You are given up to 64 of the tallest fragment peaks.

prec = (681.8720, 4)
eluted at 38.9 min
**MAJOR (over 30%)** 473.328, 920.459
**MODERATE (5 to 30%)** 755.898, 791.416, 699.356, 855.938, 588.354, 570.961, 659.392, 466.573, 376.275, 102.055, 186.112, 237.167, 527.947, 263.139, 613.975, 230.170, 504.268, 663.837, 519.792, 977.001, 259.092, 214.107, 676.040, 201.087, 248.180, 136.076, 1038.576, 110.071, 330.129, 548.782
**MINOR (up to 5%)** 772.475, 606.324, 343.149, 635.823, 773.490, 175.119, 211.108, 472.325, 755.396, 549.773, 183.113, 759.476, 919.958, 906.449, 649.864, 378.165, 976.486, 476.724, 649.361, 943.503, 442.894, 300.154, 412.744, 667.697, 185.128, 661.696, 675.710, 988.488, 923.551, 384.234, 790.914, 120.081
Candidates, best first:
- [+229.1629]-GK[+229.1629]DHAEDDALAEELLADPK[+229.1629], probability 0.99
Mods: a TMT 6/10/11-plex tag on the N-terminus, a TMT 6/10/11-plex tag on K2 and a TMT 6/10/11-plex tag on K19
Formula: C110[13C]12H197N26[15N]3O40
Calculated monoisotopic mass: 2723.4586 Da
Mass error: +0.1 ppm
Matched intensity: 75%
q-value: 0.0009
Organism: Oceanidesulfovibrio marinus
Peak assignments: {"imm. E": 102.055, "imm. H": 110.071, "internal-AL": 185.128, "internal-AE": 201.087, "intact tag": 230.170, "y2(2+)": 237.167, "internal-EE": 259.092, "internal-DAL": 300.154, "internal-AEE": 330.129, "y1": 376.275, "b8(3+)": 442.894, "b9(3+)": 466.573, "y2": 473.328, "b10(3+)": 504.268, "b11(3+)": 527.947, "b12(3+)": 570.961, "y3": 588.354, "b7(2+)": 606.324, "b13(3+)": 613.975, "y4": 659.392, "b8(2+)": 663.837, "b9(2+)": 699.356, "b10(2+)": 755.898, "b3": 759.476, "y5": 772.475, "b11(2+)": 791.416, "b12(2+)": 855.938, "y15-17(2+)": 906.449, "b13(2+)": 920.459, "b14(2+)": 977.001}

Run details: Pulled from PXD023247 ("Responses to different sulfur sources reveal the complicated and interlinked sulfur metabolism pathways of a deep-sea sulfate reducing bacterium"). Taxon: Oceanidesulfovibrio marinus. The sample: run type: fraction series; strain: CS1; material: cells. The proteins underwent trypsin digestion. The instrument in this experiment was Q Exactive Plus; ions were fragmented by HCD.